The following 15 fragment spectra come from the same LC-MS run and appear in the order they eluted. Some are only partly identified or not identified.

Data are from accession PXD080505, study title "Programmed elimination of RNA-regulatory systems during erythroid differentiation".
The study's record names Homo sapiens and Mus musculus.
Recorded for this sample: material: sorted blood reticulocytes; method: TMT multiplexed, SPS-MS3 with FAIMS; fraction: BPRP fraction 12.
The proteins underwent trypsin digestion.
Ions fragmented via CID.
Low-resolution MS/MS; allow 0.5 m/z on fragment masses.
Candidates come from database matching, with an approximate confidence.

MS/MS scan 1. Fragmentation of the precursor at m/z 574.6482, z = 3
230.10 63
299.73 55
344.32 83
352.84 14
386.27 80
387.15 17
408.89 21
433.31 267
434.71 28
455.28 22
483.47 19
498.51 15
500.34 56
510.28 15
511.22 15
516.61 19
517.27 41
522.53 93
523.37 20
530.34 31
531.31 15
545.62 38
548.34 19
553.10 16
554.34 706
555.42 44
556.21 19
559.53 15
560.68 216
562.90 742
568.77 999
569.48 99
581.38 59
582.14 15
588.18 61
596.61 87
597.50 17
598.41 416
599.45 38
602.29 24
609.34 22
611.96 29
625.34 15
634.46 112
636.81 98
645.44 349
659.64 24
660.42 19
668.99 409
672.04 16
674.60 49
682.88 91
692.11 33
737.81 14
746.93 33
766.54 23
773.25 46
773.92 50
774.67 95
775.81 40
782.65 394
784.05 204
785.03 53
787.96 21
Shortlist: none found

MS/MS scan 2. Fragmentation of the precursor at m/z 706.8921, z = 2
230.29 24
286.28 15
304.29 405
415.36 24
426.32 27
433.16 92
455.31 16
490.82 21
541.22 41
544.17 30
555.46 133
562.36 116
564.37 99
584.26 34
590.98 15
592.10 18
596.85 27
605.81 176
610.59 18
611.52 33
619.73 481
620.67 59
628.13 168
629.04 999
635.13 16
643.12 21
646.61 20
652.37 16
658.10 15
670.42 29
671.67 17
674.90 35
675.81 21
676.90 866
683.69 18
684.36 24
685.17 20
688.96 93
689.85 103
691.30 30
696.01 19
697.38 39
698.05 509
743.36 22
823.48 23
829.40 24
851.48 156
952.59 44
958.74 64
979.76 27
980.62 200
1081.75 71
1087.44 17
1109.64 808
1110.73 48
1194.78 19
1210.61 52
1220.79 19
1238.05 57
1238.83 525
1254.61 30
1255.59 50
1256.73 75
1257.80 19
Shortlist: {"[TMT6plex]-LK[TMT6plex]EEEER, carrying a sodium ion in place of a proton (+21.982 Da) at an undetermined site": "highly likely, 90%"}
Fragment assignments: {"y2": 304.29, "y3": 433.16, "y4": 562.36, "b3": 851.48, "b4": 980.62, "b5": 1109.64, "b5²⁺": 555.46, "b6": 1238.83, "b6²⁺": 619.73, "y3-H2O": 415.36, "y4-H2O": 544.17, "a3": 823.48, "a4": 952.59, "a5": 1081.75, "a6": 1210.61, "precursor-H2O²⁺": 698.05, "b5 isotope": 1110.73}

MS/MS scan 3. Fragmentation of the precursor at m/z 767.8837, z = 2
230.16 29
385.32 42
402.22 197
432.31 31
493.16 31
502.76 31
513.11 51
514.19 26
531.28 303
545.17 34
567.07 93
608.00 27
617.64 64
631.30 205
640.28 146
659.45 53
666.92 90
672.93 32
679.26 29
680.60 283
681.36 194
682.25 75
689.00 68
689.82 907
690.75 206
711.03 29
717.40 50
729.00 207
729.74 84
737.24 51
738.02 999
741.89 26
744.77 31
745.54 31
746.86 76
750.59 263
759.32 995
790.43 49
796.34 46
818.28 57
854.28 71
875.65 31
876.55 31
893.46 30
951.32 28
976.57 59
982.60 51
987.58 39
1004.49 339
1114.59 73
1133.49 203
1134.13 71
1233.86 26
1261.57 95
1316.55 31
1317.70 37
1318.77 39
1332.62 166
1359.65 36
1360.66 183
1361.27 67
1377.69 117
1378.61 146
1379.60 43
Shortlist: {"[TMT6plex]-MALNHGEEQVR, carrying a sodium ion in place of a proton (+21.982 Da) at an undetermined site": "highly likely, 90%"}
Fragment assignments: {"y3": 402.22, "y4": 531.28, "b2": 432.31, "b3": 545.17, "b4": 659.45, "b5": 796.34, "b7": 1004.49, "b8": 1133.49, "b9": 1261.57, "b10": 1360.66, "b7-NH3": 987.58, "a7": 976.57, "a10": 1332.62, "a4 or b9²⁺": 631.30, "precursor-H2O²⁺": 759.32}

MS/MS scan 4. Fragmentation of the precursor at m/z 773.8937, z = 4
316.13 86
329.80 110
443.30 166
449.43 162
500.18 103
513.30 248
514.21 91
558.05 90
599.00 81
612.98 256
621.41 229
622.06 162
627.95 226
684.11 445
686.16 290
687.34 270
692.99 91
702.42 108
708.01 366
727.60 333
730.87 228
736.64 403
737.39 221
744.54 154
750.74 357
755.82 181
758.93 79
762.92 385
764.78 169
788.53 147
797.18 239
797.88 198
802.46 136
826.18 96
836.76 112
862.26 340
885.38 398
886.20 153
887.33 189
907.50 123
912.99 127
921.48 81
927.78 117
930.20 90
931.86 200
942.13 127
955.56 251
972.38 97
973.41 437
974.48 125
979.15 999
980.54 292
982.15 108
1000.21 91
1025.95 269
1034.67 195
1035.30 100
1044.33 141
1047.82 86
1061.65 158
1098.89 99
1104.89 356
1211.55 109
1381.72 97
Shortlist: no peptide assigned

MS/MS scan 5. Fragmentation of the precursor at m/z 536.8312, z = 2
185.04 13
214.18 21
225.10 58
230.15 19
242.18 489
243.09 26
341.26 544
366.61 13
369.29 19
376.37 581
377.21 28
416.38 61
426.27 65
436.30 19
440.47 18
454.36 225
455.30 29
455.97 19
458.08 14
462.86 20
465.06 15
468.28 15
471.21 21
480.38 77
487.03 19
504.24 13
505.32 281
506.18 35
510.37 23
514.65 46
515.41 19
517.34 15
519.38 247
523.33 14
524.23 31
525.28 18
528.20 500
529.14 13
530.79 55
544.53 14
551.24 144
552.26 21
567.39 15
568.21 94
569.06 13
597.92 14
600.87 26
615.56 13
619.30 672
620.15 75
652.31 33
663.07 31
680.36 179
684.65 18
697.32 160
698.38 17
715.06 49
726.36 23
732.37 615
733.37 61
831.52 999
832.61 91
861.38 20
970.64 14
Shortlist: {"IQVLNEK[TMT6plex]": "almost certain, 99%"}
Fragment assignments: {"y1": 376.37, "y2": 505.32, "y3": 619.30, "y4": 732.37, "y5": 831.52, "y5²⁺": 416.38, "y6²⁺": 480.38, "b2": 242.18, "b3": 341.26, "b4": 454.36, "b5": 568.21, "b6": 697.32, "b2-NH3": 225.10, "b5-NH3": 551.24, "b6-NH3": 680.36, "a2": 214.18, "a4": 426.27, "precursor-H2O²⁺": 528.20, "y1 isotope": 377.21, "b4 isotope": 455.30, "y2 isotope": 506.18, "b5-NH3 isotope": 552.26, "b5 isotope": 569.06, "y3 isotope": 620.15, "b6 isotope": 698.38, "y4 isotope": 733.37, "y5 isotope": 832.61}

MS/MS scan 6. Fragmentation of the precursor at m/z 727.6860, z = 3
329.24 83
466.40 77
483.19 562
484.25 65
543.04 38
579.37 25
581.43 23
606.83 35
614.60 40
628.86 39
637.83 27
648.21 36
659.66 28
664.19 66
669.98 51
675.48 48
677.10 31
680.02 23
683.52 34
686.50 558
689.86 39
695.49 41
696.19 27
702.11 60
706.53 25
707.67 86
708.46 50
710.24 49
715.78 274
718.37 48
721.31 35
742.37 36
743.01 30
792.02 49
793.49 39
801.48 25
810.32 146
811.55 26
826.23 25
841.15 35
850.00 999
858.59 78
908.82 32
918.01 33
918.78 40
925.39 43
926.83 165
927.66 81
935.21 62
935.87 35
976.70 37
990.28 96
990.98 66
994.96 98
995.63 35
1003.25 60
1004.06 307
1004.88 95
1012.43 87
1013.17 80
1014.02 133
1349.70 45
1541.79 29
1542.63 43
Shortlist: unknown

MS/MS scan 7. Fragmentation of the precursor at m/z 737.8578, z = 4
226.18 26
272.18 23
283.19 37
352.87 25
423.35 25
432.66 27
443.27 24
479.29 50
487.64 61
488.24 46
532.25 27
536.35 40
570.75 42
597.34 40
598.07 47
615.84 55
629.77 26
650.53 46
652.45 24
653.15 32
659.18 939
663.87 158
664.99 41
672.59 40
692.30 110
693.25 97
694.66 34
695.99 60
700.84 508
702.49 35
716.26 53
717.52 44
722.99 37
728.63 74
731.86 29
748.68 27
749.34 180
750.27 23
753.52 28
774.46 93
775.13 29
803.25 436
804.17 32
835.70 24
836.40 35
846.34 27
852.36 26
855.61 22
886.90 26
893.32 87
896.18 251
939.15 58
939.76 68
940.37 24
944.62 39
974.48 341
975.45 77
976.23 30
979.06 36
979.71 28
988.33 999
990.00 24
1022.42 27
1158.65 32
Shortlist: {"[TMT6plex]-SQSC[Carbamidomethyl]GPQPSWGASC[Carbamidomethyl]PELRPHVEPR": "highly likely, 90%"}
Fragment assignments: {"y2": 272.18, "y13²⁺": 774.46, "y14²⁺": 803.25, "y15²⁺": 896.18, "y17²⁺": 988.33, "y17³⁺": 659.18, "b3": 532.25, "b4": 692.30, "b5": 749.34, "b6": 846.34, "b7": 974.48, "b9": 1158.65, "b22³⁺": 893.32, "b5 isotope": 750.27, "b7 isotope": 975.45}

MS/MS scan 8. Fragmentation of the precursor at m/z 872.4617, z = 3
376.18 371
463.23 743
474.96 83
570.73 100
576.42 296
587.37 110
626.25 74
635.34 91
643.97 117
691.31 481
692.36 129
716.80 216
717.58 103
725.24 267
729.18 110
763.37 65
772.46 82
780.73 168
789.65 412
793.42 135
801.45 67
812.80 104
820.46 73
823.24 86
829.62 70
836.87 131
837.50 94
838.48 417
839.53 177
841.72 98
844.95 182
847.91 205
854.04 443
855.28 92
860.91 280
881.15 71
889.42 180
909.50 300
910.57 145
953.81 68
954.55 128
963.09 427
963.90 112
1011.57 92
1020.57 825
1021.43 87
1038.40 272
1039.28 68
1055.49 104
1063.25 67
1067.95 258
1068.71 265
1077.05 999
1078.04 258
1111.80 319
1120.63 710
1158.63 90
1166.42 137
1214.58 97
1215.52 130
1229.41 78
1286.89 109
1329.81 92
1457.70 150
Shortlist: {"K[TMT6plex]QTIENSQGAYQEAFDISK[TMT6plex]": "highly likely, 85%", "[TMT6plex]-KQTIENSQGAYQEAFDISK[TMT6plex]": "less likely, 10%"}
Fragment assignments (top candidate): {"y1": 376.18, "y2": 463.23, "y3": 576.42, "y4": 691.31, "y5": 838.48, "y6": 909.50, "y7": 1038.40, "y8": 1166.42, "y11": 1457.70, "y11²⁺": 729.18, "y12²⁺": 793.42, "y13²⁺": 836.87, "b3": 587.37, "b5": 829.62, "b8": 1158.63, "b9": 1215.52, "b10²⁺": 643.97, "b11²⁺": 725.24, "b12²⁺": 789.65, "b13²⁺": 854.04, "b14²⁺": 889.42, "b15²⁺": 963.09, "b16²⁺": 1020.57, "b17²⁺": 1077.05, "b18²⁺": 1120.63, "y5-H2O": 820.46, "b13-H2O²⁺": 844.95, "b15-H2O²⁺": 953.81, "b16-H2O²⁺": 1011.57, "b17-H2O²⁺": 1067.95, "a5": 801.45, "b11-NH3²⁺ or b11-H2O²⁺": 716.80, "y4 isotope": 692.36, "y5 isotope": 839.53, "y6 isotope": 910.57, "y7 isotope": 1039.28}

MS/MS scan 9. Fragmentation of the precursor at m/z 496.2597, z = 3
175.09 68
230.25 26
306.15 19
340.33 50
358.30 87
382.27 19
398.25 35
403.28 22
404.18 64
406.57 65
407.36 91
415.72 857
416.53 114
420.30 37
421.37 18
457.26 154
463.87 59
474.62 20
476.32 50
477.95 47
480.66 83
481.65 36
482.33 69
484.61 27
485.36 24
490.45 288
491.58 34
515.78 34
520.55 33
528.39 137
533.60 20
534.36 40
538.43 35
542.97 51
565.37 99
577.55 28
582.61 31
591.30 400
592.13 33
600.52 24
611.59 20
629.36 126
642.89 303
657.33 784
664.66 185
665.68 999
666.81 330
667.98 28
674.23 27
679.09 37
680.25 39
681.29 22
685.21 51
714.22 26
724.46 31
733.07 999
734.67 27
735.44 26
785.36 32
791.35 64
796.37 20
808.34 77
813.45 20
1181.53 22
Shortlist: {"[TMT6plex]-QVAEQFLNMR and a sodium ion in place of a proton (+21.982 Da), position not fixed by the fragments": "about even, 40%"}
Fragment assignments: {"y1": 175.09, "y2": 306.15, "y3": 420.30, "y5": 680.25, "y6": 808.34, "y7²⁺": 480.66, "y8²⁺": 515.78, "y9²⁺": 565.37, "b1": 358.30, "b2": 457.26, "b3": 528.39, "b5²⁺": 404.18, "b7²⁺": 534.36, "b8": 1181.53, "b8²⁺": 591.30, "b9²⁺": 657.33, "y6-NH3": 791.35, "precursor-H2O³⁺": 490.45, "y5 isotope": 681.29}

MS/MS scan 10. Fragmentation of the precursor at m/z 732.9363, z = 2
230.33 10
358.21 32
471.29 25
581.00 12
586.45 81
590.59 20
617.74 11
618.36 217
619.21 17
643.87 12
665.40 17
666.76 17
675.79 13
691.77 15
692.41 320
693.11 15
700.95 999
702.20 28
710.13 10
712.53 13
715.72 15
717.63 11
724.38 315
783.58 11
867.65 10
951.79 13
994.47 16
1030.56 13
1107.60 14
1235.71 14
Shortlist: {"[TMT6plex]-QLFM[Oxidation]LK[TMT6plex]PN": "almost certain, 99%"}
Fragment assignments: {"b1": 358.21, "b2": 471.29, "b3": 618.36, "b6": 1235.71, "precursor-H2O²⁺": 724.38, "b3 isotope": 619.21}

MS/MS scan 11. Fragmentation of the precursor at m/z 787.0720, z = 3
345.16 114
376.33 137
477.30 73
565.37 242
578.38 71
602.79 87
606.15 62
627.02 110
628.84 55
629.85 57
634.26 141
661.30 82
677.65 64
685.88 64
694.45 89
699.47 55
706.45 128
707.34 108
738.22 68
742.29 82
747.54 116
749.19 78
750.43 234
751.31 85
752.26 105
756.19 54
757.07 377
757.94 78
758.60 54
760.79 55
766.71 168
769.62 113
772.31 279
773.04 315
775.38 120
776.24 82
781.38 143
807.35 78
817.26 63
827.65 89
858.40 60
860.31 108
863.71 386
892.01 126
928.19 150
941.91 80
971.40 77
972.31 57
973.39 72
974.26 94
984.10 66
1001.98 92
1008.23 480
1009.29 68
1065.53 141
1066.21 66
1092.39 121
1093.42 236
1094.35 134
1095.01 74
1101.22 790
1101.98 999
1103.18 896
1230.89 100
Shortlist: unassigned

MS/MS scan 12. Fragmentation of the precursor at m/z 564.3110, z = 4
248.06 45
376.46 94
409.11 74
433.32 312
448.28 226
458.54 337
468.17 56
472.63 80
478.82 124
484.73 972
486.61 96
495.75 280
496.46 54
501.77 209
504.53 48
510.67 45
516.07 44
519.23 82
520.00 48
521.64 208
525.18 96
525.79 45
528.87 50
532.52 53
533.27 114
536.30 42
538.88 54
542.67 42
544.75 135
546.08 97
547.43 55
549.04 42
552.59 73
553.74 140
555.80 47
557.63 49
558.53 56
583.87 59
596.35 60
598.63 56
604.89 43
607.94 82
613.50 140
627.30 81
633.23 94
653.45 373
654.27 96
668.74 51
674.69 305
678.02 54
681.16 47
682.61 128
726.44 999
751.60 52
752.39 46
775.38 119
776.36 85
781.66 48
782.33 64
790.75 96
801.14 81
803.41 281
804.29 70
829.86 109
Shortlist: none found

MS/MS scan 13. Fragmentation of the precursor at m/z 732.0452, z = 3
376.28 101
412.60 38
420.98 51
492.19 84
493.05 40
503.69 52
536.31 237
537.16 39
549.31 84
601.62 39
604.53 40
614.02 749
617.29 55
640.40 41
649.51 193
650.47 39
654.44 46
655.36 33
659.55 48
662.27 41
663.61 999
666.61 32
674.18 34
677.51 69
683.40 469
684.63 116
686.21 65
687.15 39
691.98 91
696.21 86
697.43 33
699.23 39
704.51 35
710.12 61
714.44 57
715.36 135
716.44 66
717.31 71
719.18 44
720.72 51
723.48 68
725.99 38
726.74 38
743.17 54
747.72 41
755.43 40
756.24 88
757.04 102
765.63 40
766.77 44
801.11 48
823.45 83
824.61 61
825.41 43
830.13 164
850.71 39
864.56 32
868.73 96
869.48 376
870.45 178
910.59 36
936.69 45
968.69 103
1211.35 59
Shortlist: {"[TMT6plex]-ILTEHC[Carbamidomethyl]NEVWFC[Carbamidomethyl]K[TMT6plex]": "almost certain, 99%"}
Fragment assignments: {"y1": 376.28, "y2": 536.31, "y3": 683.40, "y4": 869.48, "y5": 968.69, "b5": 823.45, "b6²⁺": 492.19, "b8²⁺": 614.02, "b9²⁺": 663.61, "b10²⁺": 756.24, "b11²⁺": 830.13, "y6²⁺ or b7²⁺": 549.31, "y2 isotope": 537.16, "y4 isotope": 870.45}

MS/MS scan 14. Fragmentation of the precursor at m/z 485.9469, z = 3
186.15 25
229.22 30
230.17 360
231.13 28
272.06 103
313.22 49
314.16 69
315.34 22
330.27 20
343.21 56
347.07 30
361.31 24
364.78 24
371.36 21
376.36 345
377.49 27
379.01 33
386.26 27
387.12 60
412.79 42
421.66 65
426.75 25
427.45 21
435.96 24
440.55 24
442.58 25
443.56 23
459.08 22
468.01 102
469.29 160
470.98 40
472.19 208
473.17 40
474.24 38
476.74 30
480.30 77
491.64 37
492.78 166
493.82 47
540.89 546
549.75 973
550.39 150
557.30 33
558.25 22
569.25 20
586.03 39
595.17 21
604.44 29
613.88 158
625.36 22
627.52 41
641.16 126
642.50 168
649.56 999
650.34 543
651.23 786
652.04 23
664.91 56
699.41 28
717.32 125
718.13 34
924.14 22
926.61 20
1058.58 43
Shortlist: {"[TMT6plex]-LENLMLDK[TMT6plex] + a sodium ion in place of a proton (+21.982 Da) (site open)": "about even, 40%"}
Fragment assignments: {"y1": 376.36, "y5²⁺": 435.96, "y6²⁺": 492.78, "y7²⁺": 557.30, "b1": 343.21, "b4": 699.41, "b7²⁺": 540.89, "b3-NH3": 569.25, "b2 or b6²⁺": 472.19, "y1 isotope": 377.49}

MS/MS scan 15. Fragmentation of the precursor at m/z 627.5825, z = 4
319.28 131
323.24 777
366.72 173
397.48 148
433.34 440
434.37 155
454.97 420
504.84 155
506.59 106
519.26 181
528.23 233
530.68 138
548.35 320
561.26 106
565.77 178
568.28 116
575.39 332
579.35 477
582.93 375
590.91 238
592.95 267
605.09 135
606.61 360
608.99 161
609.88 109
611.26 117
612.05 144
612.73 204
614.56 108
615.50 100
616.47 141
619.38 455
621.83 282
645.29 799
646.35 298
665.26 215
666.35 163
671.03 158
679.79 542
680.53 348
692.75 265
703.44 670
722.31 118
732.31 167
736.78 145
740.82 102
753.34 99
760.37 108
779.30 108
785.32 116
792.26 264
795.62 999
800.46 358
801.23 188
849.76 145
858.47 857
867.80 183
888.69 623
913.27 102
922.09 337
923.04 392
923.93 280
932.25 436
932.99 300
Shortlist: unassigned